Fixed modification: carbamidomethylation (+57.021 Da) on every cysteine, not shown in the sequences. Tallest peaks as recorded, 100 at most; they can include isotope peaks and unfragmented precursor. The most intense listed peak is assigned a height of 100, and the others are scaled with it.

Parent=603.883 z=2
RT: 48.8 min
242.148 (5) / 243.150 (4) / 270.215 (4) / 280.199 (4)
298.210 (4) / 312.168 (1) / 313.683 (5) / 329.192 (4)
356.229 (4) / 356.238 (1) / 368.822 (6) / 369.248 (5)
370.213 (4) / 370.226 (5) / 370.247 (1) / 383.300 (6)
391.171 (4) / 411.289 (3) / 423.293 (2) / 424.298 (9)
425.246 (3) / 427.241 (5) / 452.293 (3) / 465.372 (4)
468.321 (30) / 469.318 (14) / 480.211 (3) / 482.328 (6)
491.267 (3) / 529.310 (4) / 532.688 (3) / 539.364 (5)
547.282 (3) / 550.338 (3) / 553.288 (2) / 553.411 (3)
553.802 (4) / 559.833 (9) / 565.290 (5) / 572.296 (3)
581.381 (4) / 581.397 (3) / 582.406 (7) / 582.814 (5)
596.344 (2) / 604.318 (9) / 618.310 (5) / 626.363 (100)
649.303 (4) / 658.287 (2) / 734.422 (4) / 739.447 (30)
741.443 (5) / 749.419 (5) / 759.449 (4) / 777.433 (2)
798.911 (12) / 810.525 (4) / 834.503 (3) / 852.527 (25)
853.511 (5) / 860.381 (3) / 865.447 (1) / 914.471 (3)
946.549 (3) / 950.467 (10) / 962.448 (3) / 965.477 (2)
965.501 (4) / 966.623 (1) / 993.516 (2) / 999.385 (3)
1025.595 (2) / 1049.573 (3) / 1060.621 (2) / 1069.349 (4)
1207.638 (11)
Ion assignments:
y3+	329.192
y5+	529.310
y6+	626.363
y6++	313.683
y7+	739.447
y7++	370.226
y8+	852.527
b3+	242.148
b5+	468.321
b6+	581.397
y3-NH3+	312.168
y4-NH3+	425.246
y8-H2O+	834.503
int ALL	298.210
int AALL	369.248
Call: VAALLIPSLPGR
Confidence in the match: 99%
Modified residues: none
Organism: Caulobacter vibrioides
Measured neutral mass: 1205.751 Da

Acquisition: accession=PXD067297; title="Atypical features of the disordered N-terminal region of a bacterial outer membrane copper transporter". The sample comes from Caulobacter vibrioides NA1000. Experimental condition: strain: NA1000; medium: PYE. Digestion: trypsin. The spectra were recorded on timsTOF Pro.